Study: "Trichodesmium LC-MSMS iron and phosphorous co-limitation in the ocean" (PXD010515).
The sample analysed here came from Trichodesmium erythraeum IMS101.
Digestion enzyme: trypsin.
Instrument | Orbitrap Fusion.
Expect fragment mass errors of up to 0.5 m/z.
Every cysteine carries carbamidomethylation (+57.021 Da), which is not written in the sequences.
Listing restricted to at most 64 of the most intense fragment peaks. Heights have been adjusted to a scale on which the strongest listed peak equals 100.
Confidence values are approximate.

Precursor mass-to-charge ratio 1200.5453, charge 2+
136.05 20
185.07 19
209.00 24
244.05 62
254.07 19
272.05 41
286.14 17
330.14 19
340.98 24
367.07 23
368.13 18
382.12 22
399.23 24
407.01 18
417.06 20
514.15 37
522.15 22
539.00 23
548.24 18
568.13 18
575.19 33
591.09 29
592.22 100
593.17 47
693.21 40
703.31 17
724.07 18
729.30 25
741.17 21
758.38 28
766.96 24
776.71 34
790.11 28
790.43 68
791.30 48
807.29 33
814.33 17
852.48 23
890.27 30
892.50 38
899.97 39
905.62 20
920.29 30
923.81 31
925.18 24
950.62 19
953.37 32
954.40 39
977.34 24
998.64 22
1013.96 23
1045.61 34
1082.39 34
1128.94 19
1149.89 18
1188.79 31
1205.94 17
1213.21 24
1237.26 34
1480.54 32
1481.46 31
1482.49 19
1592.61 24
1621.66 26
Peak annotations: [(592.22, "y5"), (790.43, "y7"), (244.05, "b2"), (593.17, "y5 iso1"), (693.21, "y6"), (1082.39, "y9"), (575.19, "y5-NH3"), (953.37, "y8"), (1480.54, "y12"), (1481.46, "y12 iso1"), (920.29, "b8"), (591.09, "b5"), (1592.61, "b13-H2O or y13-NH3"), (367.07, "y3"), (136.05, "imm. Y"), (905.62, "y15 2+"), (407.01, "b3")]
Proposed sequence: GWYPSSLEPWDEYPTPQGYK
Certainty: near certain, 99%
Molecular formula: C114H150N24O34; Monoisotopic mass: 2399.0746 Da; Error: +0.6 ppm; Intensity explained: 35%; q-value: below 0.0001; Organism: Trichodesmium erythraeum; Measured neutral mass: 2399.076 Da